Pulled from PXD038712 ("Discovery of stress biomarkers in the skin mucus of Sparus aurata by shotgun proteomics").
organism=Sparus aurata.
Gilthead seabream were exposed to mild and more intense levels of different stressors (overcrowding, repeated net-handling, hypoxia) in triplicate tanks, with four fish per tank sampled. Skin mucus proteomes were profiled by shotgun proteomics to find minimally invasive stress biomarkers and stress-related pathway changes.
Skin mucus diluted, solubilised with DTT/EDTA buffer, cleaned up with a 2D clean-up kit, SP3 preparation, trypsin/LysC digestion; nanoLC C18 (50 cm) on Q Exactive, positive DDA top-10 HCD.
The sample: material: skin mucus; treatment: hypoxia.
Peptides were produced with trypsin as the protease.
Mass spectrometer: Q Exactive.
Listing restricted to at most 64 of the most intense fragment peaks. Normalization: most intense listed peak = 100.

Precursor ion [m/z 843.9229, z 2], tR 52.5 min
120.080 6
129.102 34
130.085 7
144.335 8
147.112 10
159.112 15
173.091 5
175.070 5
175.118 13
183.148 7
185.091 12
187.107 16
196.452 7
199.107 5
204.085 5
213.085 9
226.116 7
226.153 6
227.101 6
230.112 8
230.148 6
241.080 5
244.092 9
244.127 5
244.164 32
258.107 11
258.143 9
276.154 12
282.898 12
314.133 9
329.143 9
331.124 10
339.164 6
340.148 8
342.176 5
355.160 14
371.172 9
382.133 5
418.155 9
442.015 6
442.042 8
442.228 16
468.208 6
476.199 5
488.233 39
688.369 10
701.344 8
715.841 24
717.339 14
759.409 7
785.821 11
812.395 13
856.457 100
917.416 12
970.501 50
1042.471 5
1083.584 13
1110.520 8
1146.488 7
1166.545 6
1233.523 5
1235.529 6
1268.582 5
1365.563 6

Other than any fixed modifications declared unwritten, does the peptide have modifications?
No modification to report.

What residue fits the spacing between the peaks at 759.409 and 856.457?
A gap of 97.048 fits proline (P), residue mass 97.053.

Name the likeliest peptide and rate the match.
SVSSDQLNPAGQNLTR - confident

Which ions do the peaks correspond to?
y1 = 175.118 | y6 = 688.369 | y7 = 759.409 | y8 = 856.457 | y9 = 970.501 | y10 = 1083.584 | b2 = 187.107 | b5 = 476.199 | b7 = 717.339 | b12-H2O = 1166.545 | a2 = 159.112 | internal PAG = 226.116 | internal SDQ = 331.124 | internal SSDQ = 418.155
Probably mixed in: DPTKPIC[Carbamidomethyl]PEQMSNDAETQPDEK/3 at m/z 844.04, with y1 = 147.112 | b2 = 213.085 | y2 = 276.154 | b3 = 314.133 | b4 = 442.228 | y4 = 488.233 | b7 = 812.395 | y8 = 917.416 | y10 = 1146.488 | y11 = 1233.523